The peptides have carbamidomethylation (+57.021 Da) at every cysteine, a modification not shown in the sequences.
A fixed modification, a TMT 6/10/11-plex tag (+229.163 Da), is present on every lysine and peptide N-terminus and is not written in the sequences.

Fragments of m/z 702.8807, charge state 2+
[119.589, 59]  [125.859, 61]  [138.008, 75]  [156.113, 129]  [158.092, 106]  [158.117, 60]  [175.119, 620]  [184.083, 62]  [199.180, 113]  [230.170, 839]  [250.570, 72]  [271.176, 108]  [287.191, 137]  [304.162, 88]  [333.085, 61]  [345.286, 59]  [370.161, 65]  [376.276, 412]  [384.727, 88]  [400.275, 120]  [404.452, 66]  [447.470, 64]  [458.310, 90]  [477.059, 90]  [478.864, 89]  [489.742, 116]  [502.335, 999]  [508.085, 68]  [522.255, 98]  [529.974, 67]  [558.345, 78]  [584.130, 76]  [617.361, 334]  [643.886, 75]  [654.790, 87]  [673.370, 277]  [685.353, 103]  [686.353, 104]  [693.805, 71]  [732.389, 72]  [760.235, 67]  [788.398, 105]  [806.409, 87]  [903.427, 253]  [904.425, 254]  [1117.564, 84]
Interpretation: GLGTDDN(+0.98)TLIR
Reliability: firm
Other possibilities: none close
Chemical formula: C56[13C]4H102N15[15N]O22 | Calculated monoisotopic mass: 1403.7459 Da | Mass error: +0.7 ppm | Explained intensity: 61% | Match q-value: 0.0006 | Neutral mass: 1403.747 Da | Stretches of unproven order: G3-T4, T8-L9
Assignments:
175.119,y1
502.335,y4
617.361,y5
732.389,y6
287.191,b1
400.275,b2
558.345,b4
673.370,b5
788.398,b6
903.427,b7
1117.564,b9
158.092,y1-NH3
271.176,y2-NH3
230.170,whole tag
904.425,b7 isotope

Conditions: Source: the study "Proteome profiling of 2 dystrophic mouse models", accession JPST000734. Sample origin: Mus musculus. The sample: strain: C57BL/6 background; material: tibialis anterior muscle; health: mixed: healthy and Duchenne muscular dystrophy models; time: 16 weeks of age; multiplexed genotypes: wild type, mdx, mdx52 (3 mice each); fraction: IEF fraction 01. Digestion of the proteins employed trypsin. Instrument = Q Exactive; fragmentation = HCD.